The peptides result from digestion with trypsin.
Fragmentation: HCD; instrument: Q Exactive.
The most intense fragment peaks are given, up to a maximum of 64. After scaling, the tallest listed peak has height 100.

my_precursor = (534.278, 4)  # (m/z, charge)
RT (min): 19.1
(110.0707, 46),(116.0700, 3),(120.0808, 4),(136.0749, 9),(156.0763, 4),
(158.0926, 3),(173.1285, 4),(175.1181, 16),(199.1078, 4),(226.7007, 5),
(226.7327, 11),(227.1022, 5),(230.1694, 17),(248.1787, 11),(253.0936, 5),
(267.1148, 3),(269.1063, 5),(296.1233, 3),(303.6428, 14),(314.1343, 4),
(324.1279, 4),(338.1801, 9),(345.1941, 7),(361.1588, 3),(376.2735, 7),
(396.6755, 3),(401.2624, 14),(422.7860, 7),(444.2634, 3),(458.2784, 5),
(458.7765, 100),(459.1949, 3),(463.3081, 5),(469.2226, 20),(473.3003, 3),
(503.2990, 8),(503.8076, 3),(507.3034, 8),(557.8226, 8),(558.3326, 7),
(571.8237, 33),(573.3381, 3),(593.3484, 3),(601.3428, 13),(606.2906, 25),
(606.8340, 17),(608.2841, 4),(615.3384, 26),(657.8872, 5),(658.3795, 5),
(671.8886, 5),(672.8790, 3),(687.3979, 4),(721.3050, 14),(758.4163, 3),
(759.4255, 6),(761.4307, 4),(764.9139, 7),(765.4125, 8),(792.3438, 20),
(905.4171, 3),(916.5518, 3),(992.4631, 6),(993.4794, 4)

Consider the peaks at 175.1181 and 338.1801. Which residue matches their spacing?
The match is tyrosine (Y): gap 163.0620, residue mass 163.0633.

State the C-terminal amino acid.
R, arginine.

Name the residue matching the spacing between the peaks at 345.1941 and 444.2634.
That is a gap of 99.0693, so it matches valine (V) (residue mass 99.0684).

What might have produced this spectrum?
(+229.16)-DVK(+229.16)DPESIADHMYR 0.99

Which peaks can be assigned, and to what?
imm. H = 110.0707; imm. Y = 136.0749; y_1-NH3 = 158.0926; y_1 = 175.1181; internal PE-CO = 199.1078; internal PE = 227.1022; whole tag = 230.1694; internal DH = 253.0936; internal HM = 269.1063; internal PES-H2O = 296.1233; y_4(2+) = 303.6428; internal PES = 314.1343; internal ADH = 324.1279; y_2 = 338.1801; b_1 = 345.1941; y_5(2+) = 361.1588; y_6(2+) = 396.6755; b_3(2+) = 401.2624; b_2 = 444.2634; b_4(2+) = 458.7765; y_3 = 469.2226; b_5(2+) = 507.3034; b_6(2+) = 571.8237; b_7-NH3(2+) = 606.8340; b_7(2+) = 615.3384; b_8(2+) = 671.8886; y_5 = 721.3050; b_10(2+) = 764.9139; b_10(2+) 13C = 765.4125; y_6 = 792.3438; y_7 = 905.4171; b_4 = 916.5518; y_8 = 992.4631; y_8 13C = 993.4794

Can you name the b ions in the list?
b1, b2, b3, b4, b5, b6, b7, b8 and b10.

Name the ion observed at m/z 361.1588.
The peak at m/z 361.1588 is y_5(2+): the last 5 residues (DHMYR), charge 2+.

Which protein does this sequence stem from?
5'-deoxynucleotidase (C24_LOCUS8611, A0A5S9X0Z0), residues 102 to 115 (other genes whose proteins hold it: 4).